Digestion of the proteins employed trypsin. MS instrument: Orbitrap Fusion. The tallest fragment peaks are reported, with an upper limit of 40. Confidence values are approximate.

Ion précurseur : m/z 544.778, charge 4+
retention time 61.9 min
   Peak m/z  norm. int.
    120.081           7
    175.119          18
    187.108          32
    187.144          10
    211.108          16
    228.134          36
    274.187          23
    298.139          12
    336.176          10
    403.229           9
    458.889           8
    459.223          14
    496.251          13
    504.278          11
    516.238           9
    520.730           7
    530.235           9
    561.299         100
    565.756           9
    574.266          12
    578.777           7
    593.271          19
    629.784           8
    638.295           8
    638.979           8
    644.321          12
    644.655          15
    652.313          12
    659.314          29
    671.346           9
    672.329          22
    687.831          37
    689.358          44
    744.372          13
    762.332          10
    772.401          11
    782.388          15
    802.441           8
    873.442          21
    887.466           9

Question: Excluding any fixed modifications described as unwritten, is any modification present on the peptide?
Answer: Negative.

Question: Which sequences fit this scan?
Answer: VQQSGLPHDHGFALQGTEVR
Match probability: 0.99

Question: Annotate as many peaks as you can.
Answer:
| m/z | ion |
|---|---|
| 120.08 | imm F |
| 175.12 | y1 |
| 211.11 | b2-NH3 |
| 228.13 | b2 |
| 274.19 | y2 |
| 336.18 | y6-H2O++ |
| 403.23 | y3 |
| 458.89 | b13+++ |
| 459.22 | b13+++ isotope |
| 504.28 | y4 |
| 561.30 | y5 |
| 578.78 | b11++ |
| 652.31 | b12++ |
| 671.35 | y6-H2O |
| 672.33 | y6-NH3 |
| 687.83 | b13++ |
| 689.36 | y6 |
| 744.37 | b14++ |
| 782.39 | y14++ |
| 802.44 | y7 |

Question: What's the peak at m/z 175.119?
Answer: m/z 175.119 is identified as y1, representing the last residue (R), charge 1+.

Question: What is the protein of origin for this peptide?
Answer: Uricase (CHLRE_12g504950v5, A0A2K3D311), residues 111 to 130; number of other genes with the same peptide: 1.